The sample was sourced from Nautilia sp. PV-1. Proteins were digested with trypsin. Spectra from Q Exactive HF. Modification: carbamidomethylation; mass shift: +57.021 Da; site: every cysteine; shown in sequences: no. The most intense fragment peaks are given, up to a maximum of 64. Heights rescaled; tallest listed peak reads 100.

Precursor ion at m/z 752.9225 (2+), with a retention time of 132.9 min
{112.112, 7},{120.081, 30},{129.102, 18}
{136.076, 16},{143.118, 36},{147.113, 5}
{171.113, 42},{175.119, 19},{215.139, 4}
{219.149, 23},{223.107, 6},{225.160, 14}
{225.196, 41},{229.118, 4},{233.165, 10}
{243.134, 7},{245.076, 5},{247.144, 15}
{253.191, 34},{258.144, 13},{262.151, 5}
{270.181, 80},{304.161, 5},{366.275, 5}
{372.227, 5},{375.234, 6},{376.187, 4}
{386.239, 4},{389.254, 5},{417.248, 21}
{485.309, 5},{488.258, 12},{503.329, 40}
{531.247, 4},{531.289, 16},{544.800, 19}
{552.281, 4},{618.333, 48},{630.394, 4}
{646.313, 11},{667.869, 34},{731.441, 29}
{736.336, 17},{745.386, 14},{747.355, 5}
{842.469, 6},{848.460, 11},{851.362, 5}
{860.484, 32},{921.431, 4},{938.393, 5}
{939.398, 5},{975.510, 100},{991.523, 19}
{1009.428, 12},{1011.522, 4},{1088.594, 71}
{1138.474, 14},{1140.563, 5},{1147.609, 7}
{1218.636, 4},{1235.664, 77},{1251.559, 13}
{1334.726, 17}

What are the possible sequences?
GIVFIDEIDKISR
Certainty: confident, 99%

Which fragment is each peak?
* 175.119 = y1
* 262.151 = y2
* 375.234 = y3
* 503.329 = y4
* 731.441 = y6
* 860.484 = y7
* 975.510 = y8
* 488.258 = y8++
* 1088.594 = y9
* 544.800 = y9++
* 1235.664 = y10
* 618.333 = y10++
* 1334.726 = y11
* 667.869 = y11++
* 171.113 = b2
* 270.181 = b3
* 417.248 = b4
* 842.469 = y7-H2O
* 1218.636 = y10-NH3
* 143.118 = a2
* 389.254 = a4
* 215.139 = int(EI-CO)
* 219.149 = int(VF-CO)
* 229.118 = int(ID)
* 243.134 = int(EI)
* 245.076 = int(DE)
* 247.144 = int(VF)
* 376.187 = int(FID)
* 120.081 = immonium F